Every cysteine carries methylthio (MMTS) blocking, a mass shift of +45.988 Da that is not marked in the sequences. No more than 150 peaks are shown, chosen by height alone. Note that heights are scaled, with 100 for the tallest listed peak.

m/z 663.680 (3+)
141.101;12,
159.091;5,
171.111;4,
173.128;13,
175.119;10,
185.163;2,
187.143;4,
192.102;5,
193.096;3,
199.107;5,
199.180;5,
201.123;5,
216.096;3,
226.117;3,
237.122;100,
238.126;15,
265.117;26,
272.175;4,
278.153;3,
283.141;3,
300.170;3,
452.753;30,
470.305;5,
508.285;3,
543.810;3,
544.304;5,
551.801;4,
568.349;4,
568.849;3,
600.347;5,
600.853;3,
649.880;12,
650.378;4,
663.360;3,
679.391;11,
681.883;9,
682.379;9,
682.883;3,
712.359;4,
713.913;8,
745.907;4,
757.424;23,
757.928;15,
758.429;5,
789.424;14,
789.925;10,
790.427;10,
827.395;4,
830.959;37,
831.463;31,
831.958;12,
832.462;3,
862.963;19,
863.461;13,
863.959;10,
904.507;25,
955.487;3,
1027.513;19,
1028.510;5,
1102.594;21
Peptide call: TYFSQYIAPLRDVIM(ox)R, probability 99%
Theoretical neutral mass: 1988.0190 Da
Explained intensity: 66%
Backbone bonds with an ion: 8 of 15
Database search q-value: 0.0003
Species: Saccharomyces cerevisiae
Measured neutral mass: 1988.018 Da
Order taken from the database: T1-Y2, P9-M15
Peak identities: y1 (175.119) | y8++ (508.285) | y9++ (543.810) | y10++ (600.347) | y11++ (681.883) | y12++ (745.907) | y13++ (789.424) | y14++ (862.963) | b2 (265.117) | y4-CH4SO (470.305) | y10-CH4SO++ (568.349) | y11-CH4SO++ (649.880) | y12-CH4SO++ (713.913) | y13-CH4SO++ (757.424) | y14-CH4SO++ (830.959) | a2 (237.122) | a2 isotope (238.126) | y10-CH4SO++ isotope (568.849) | y10++ isotope (600.853) | y11-CH4SO++ isotope (650.378) | y11++ isotope (682.379) | y11++ 2nd isotope (682.883) | y13-CH4SO++ isotope (757.928) | y13-CH4SO++ 2nd isotope (758.429) | y13++ isotope (789.925) | y13++ 2nd isotope (790.427) | y14-CH4SO++ isotope (831.463) | y14-CH4SO++ 2nd isotope (831.958) | y14-CH4SO++ 3rd isotope (832.462) | y14++ isotope (863.461) | y14++ 2nd isotope (863.959)

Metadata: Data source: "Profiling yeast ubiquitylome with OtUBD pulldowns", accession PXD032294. The sample originates from Saccharomyces cerevisiae. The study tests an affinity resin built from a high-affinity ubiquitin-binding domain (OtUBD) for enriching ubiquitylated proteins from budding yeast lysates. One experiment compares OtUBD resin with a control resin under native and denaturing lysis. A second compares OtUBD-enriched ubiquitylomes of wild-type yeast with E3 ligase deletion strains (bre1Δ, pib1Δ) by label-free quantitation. Sample conditions: material: whole cell lysate, affinity pulldown eluate; medium: YPD; time: mid-exponential phase. The proteins were cleaved with trypsin. Mass spectrometer used: Q Exactive.